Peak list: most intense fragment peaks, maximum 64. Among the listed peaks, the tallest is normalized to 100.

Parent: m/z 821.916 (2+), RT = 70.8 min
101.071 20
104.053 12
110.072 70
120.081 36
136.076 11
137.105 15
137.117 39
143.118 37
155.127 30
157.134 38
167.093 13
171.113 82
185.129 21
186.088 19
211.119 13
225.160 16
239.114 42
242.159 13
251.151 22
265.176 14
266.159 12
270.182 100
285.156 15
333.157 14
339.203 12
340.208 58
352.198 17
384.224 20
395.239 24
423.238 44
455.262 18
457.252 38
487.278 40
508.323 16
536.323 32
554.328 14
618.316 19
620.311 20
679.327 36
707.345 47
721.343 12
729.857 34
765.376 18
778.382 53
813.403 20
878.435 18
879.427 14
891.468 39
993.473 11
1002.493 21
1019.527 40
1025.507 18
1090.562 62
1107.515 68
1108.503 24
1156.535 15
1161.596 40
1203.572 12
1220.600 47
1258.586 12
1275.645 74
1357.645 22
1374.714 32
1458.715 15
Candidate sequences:
- AITHLNNNFMFGQK(+8.01) | 99%
Theoretical neutral mass: 1641.8177 Da; Matched intensity: 54%; Bond coverage: 11 of 13; Protein match: Heterogeneous nuclear ribonucleoprotein L (HNRNPL, P14866); Taxon: Homo sapiens; Residues the ladder does not order: A1-I2, G12-Q13
Peak assignments:
101.071 20 imm(Q)
104.053 12 imm(M)
110.072 70 imm(H)
120.081 36 imm(F)
136.076 11 unassigned
137.105 15 unassigned
137.117 39 y1-H2O
143.118 37 unassigned
155.127 30 y1
157.134 38 a2
167.093 13 unassigned
171.113 82 unassigned
185.129 21 b2
186.088 19 internal GQ
211.119 13 internal TH-CO
225.160 16 unassigned
239.114 42 internal TH
242.159 13 unassigned
251.151 22 internal HL
265.176 14 y2-H2O
266.159 12 y2-NH3
270.182 100 unassigned
285.156 15 unassigned
333.157 14 internal FGQ
339.203 12 unassigned
340.208 58 y3
352.198 17 internal ITH
384.224 20 unassigned
395.239 24 a4
423.238 44 b4
455.262 18 unassigned
457.252 38 unassigned
487.278 40 y4
508.323 16 a5
536.323 32 b5
554.328 14 unassigned
618.316 19 y5
620.311 20 unassigned
679.327 36 y11++
707.345 47 unassigned
721.343 12 y12-NH3++
729.857 34 y12++
765.376 18 y6
778.382 53 unassigned
813.403 20 prec-NH3++
878.435 18 b8
879.427 14 y7
891.468 39 unassigned
993.473 11 y8
1002.493 21 unassigned
1019.527 40 unassigned
1025.507 18 b9
1090.562 62 unassigned
1107.515 68 y9
1108.503 24 unassigned
1156.535 15 b10
1161.596 40 unassigned
1203.572 12 y10-NH3
1220.600 47 y10
1258.586 12 unassigned
1275.645 74 unassigned
1357.645 22 y11
1374.714 32 unassigned
1458.715 15 y12

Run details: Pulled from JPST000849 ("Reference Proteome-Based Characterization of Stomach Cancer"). The origin of the sample is Homo sapiens. Conditions of this sample: strain: SNU-1; material: cells; health: stomach cancer; fraction: fraction 7. Peptides were generated by digestion with trypsin. Acquired on Q Exactive with HCD.